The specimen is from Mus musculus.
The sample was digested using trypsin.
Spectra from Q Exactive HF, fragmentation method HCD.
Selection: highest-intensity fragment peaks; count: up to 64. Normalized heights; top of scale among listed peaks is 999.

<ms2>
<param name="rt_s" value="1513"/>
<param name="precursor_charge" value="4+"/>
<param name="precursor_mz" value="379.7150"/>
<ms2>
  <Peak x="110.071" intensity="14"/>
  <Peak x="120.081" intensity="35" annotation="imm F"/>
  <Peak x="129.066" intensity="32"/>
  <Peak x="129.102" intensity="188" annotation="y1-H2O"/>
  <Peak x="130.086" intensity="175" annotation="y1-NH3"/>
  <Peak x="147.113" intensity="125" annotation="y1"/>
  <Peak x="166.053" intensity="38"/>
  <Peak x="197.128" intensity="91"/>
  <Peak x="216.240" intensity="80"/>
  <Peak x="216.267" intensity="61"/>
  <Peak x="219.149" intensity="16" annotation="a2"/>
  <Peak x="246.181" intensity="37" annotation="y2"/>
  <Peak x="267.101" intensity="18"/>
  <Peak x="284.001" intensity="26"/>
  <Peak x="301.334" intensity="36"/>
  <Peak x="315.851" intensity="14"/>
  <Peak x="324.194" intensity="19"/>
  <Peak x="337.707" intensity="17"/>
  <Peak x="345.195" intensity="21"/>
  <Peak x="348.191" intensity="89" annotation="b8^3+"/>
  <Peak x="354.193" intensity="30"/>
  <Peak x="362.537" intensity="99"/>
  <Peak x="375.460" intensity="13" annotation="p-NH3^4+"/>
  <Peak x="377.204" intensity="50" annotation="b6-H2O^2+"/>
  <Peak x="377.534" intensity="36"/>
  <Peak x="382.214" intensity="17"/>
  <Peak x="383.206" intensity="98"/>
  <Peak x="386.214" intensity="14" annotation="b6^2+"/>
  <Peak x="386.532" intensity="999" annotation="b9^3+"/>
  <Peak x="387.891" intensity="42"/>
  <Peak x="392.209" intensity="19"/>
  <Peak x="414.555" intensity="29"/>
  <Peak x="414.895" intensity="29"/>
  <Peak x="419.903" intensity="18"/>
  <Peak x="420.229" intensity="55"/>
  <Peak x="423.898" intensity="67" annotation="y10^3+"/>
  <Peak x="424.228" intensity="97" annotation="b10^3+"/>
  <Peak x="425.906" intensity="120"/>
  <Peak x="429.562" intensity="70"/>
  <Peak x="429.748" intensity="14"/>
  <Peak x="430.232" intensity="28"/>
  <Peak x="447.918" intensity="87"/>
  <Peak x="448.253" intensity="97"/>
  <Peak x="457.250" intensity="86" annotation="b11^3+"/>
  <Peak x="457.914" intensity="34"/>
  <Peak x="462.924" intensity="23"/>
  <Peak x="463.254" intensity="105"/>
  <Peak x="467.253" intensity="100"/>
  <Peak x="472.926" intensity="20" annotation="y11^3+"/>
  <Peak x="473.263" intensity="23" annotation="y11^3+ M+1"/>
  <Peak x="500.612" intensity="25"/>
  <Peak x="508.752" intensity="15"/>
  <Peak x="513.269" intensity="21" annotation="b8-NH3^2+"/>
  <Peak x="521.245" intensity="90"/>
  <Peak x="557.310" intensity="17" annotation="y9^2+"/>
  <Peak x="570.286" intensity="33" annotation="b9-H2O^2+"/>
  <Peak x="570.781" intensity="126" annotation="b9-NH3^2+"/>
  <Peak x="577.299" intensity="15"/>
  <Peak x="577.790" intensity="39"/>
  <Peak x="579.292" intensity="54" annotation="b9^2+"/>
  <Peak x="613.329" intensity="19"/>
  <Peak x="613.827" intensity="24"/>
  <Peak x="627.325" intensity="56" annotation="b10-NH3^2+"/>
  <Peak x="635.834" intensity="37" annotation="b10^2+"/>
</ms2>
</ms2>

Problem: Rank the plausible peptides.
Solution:
1. VFRPRDRDDIVK: confident, 99%